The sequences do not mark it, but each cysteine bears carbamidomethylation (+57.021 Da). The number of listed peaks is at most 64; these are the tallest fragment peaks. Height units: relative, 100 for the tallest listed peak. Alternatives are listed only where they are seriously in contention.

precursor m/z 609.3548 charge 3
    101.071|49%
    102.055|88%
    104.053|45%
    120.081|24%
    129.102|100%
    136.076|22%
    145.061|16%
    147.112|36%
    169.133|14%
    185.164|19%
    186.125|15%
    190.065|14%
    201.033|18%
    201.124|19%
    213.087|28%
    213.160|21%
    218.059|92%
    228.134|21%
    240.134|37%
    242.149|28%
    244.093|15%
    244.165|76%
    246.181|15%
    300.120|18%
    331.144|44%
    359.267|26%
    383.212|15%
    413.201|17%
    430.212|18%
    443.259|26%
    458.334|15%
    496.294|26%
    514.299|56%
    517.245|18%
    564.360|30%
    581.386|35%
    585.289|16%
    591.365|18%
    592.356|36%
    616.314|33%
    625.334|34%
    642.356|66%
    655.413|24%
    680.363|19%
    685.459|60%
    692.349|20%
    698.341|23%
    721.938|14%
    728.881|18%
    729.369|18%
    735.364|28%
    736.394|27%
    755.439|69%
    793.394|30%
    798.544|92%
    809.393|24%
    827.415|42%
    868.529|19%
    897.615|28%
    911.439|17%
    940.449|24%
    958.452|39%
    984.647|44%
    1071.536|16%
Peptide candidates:
1. GCIVSPDLSVLNLVIVK: very high
Bonds covered: 12 of 16
Fragment assignments:
    101.071|49% = ?
    102.055|88% = ?
    104.053|45% = ?
    120.081|24% = ?
    129.102|100% = y1-H2O
    136.076|22% = ?
    145.061|16% = ?
    147.112|36% = y1
    169.133|14% = ?
    185.164|19% = ?
    186.125|15% = ?
    190.065|14% = a2
    201.033|18% = ?
    201.124|19% = ?
    213.087|28% = ?
    213.160|21% = ?
    218.059|92% = b2
    228.134|21% = ?
    240.134|37% = ?
    242.149|28% = ?
    244.093|15% = ?
    244.165|76% = ?
    246.181|15% = y2
    300.120|18% = internal SPD
    331.144|44% = b3
    359.267|26% = y3
    383.212|15% = ?
    413.201|17% = internal SPDL
    430.212|18% = b4
    443.259|26% = ?
    458.334|15% = y4
    496.294|26% = ?
    514.299|56% = ?
    517.245|18% = b5
    564.360|30% = ?
    581.386|35% = ?
    585.289|16% = ?
    591.365|18% = ?
    592.356|36% = ?
    616.314|33% = ?
    625.334|34% = ?
    642.356|66% = ?
    655.413|24% = y12 2+
    680.363|19% = ?
    685.459|60% = y6
    692.349|20% = ?
    698.341|23% = ?
    721.938|14% = ?
    728.881|18% = ?
    729.369|18% = ?
    735.364|28% = ?
    736.394|27% = ?
    755.439|69% = ?
    793.394|30% = ?
    798.544|92% = y7
    809.393|24% = ?
    827.415|42% = ?
    868.529|19% = ?
    897.615|28% = y8
    911.439|17% = b9-H2O
    940.449|24% = ?
    958.452|39% = ?
    984.647|44% = y9
    1071.536|16% = ?

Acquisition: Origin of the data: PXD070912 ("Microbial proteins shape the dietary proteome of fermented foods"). The sample: material: tempeh; extract: SDS lysate, S-Trap tryptic peptides. Peptides were produced with trypsin as the protease. Spectra were acquired by HCD fragmentation; the instrument was Orbitrap Exploris 480.